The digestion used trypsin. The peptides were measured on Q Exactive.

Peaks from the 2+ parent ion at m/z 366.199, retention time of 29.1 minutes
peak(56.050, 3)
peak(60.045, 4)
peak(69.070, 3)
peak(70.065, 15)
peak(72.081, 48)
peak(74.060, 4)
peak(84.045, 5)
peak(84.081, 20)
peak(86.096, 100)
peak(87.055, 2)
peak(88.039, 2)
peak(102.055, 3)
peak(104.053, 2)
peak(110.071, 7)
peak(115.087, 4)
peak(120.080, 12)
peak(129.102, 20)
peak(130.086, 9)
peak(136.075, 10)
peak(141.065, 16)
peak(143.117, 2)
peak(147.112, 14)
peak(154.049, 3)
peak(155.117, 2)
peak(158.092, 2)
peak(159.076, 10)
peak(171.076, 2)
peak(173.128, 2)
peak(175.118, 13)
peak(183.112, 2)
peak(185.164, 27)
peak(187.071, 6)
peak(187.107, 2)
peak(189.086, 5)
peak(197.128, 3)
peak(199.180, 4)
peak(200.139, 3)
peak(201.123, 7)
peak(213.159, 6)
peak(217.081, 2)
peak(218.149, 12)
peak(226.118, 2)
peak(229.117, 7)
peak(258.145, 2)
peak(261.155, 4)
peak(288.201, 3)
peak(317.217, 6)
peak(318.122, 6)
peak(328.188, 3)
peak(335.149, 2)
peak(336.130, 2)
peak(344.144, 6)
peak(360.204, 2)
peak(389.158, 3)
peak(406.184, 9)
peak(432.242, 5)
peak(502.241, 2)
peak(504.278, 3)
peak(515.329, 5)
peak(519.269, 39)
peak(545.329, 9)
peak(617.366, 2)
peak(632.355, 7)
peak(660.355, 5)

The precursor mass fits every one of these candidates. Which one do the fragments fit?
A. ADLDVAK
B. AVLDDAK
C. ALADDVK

A
b and y ions matched in the spectrum: 7 for A, 3 for B and 2 for C.

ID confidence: 99%
Labelled peaks: y1 147.112; y2 218.149; y3 317.217; y4 432.242; y5 545.329; y6 660.355; b2 187.071; y1-H2O 129.102; y1-NH3 130.086; y2-H2O 200.139; y2-NH3 201.123; a2 159.076; DL internal 229.117; LDV internal 328.188; DLD internal 344.144; imm V 72.081; imm K-NH3 84.081; imm L/I 86.096; imm D 88.039